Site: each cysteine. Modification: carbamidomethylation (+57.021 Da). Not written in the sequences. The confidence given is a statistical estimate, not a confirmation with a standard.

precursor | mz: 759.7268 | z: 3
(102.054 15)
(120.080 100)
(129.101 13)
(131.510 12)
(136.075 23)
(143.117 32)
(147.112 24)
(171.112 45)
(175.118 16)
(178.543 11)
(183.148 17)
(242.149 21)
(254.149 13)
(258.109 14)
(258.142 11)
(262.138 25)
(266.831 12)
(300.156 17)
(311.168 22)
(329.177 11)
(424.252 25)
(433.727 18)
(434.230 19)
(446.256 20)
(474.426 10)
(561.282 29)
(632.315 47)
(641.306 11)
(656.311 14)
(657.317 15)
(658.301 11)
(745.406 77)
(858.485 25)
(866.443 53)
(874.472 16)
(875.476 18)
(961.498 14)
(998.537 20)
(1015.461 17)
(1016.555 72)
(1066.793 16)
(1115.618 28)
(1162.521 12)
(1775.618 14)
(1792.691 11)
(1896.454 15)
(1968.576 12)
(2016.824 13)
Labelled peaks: 102.054 [immonium E] | 120.080 [immonium F] | 129.101 [y1-H2O] | 143.117 [a2] | 147.112 [y1] | 171.112 [b2] | 242.149 [b3] | 258.142 [int(VAS)] | 262.138 [y2] | 311.168 [b4-H2O] | 329.177 [b4] | 424.252 [b5-H2O] | 446.256 [y4] | 561.282 [y5] | 632.315 [y6] | 745.406 [y7] | 858.485 [y8] | 998.537 [y10-H2O] | 1015.461 [b11] | 1016.555 [y10] | 1115.618 [y11] | 1162.521 [b12]
Assignment: AVASISAGNDEFVGTLIADAIDK (0.99)
Calculated mass: 2276.1536 Da; Error: +2.2 ppm; Explained intensity: 62%; Bond coverage: 13 of 22; Protein's organism: Marchantia polymorpha; Precursor neutral mass: 2276.159 Da; Order not fixed by the main ion series: A1-V2, I5-E11, G14-T15, A20-I21

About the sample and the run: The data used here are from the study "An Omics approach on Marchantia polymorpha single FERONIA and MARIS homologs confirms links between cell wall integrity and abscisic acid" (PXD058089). organism=Marchantia polymorpha. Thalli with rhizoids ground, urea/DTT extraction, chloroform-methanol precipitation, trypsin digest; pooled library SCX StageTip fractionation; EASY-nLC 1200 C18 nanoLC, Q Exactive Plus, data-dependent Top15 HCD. Experimental condition: run type: fraction series; material: thallus with rhizoids; pooled conditions: Tak-1, Tak-2, Mpfer-1, Mpmri-1; extract: strong cation exchange fractionation; fraction: SCX fraction 6. The digesting enzyme was trypsin. Measured on Q Exactive Plus (HCD).